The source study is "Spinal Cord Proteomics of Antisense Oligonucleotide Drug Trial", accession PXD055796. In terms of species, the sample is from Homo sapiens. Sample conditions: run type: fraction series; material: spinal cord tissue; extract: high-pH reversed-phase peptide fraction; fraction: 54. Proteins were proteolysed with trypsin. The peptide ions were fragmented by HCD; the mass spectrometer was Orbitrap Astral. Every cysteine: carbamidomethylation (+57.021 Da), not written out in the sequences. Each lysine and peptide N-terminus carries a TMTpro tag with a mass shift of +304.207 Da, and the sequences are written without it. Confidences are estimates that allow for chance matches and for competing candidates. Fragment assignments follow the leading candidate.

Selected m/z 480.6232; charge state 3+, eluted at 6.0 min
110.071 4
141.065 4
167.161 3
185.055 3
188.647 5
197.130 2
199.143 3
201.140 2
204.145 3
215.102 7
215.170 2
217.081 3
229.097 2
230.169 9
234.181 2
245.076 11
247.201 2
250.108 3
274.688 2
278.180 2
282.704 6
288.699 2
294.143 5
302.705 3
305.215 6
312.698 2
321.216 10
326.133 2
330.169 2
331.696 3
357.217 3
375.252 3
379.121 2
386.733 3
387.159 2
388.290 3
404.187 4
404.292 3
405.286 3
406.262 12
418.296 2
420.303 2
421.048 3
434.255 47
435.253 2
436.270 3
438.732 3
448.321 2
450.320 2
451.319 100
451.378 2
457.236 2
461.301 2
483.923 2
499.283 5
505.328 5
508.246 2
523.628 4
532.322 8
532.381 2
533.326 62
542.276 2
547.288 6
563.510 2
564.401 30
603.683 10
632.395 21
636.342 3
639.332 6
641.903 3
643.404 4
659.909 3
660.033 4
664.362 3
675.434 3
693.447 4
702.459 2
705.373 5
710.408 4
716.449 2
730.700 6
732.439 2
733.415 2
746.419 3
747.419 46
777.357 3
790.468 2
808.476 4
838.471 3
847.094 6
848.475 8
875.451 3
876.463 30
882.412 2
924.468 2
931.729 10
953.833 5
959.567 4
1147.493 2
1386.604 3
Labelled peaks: y1 (451.32), y2 (564.40), y2²⁺ (282.70), y3 (693.45), y4 (808.48), b1 (434.26), b2 (533.33), b3 (632.40), b4 (747.42), b5 (876.46), y3-H2O (675.43), y4-H2O (790.47), a1 (406.26), a2 (505.33), int. VV (199.14), int. VD (215.10), int. DE-CO (217.08), int. DE (245.08), whole tag (305.22)
Assignment: EVVDELK
Estimated confidence: near certain
Modifications: only the fixed ones; Calculated mass: 1438.8528 Da; Precursor mass error: -3.5 ppm; Share of listed intensity explained: 59%; Bonds covered: 6 of 6; Protein's organism: Homo sapiens; Observed mass: 1438.848 Da